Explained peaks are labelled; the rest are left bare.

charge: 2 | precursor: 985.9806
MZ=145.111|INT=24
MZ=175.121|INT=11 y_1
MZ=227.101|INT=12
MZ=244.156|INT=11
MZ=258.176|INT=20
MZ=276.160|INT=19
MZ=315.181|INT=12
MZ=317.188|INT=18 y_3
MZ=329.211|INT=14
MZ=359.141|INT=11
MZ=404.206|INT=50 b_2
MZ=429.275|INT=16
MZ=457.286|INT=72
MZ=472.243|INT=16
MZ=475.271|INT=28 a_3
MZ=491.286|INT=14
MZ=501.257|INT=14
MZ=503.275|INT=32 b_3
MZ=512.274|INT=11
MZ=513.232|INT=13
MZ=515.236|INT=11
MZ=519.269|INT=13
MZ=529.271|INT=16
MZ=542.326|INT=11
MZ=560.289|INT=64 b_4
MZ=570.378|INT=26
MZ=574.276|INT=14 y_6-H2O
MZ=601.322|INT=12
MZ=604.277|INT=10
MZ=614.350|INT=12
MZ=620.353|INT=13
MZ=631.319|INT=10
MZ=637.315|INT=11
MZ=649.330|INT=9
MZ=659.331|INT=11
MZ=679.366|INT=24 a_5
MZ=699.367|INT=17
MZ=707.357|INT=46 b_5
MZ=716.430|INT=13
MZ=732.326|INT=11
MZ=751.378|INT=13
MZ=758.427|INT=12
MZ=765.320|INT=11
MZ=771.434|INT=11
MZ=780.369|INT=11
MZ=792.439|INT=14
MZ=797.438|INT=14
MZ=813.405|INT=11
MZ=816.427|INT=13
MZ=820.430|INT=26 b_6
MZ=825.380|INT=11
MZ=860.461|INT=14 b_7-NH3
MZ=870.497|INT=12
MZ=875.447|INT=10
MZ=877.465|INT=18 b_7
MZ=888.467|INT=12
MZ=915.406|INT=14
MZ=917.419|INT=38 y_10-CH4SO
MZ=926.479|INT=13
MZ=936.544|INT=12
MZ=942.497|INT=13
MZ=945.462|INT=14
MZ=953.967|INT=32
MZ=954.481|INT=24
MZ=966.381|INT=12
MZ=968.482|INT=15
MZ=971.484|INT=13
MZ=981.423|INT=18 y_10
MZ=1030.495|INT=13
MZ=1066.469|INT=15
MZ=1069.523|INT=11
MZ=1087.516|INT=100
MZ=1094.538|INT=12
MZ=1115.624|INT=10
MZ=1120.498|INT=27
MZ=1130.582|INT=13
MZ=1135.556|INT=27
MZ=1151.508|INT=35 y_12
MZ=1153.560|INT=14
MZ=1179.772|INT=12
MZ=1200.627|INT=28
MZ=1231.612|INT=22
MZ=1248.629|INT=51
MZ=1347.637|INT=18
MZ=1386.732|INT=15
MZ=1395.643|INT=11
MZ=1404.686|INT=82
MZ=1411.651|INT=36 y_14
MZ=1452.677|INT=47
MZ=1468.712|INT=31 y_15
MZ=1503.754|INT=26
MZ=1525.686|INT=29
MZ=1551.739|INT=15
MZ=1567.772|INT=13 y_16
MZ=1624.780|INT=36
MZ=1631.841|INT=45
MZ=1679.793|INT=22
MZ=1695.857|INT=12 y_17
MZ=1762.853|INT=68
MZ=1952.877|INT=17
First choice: [iTRAQ4plex]-MQVGFIGLGQM[Oxidation]GSGMAAR - 60%; or [iTRAQ4plex]-MQVGFIGLGQMGSGM[Oxidation]AAR - 40%
Protein match: NAD(P)-dependent oxidoreductase (DN052_07925, A0A2W1KPB3); Protein's organism: Acidithiobacillus ferrooxidans

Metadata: Species sampled: Acidithiobacillus ferrooxidans ATCC 53993. Sample conditions: strain: ATCC 53993; material: cells; itraq mix: control (114), adapted to 100 mM CdSO4 (115), 60 min shock in 75 mM CdSO4 (116). The sample was digested using trypsin. The mass spectrometer was TripleTOF 5600.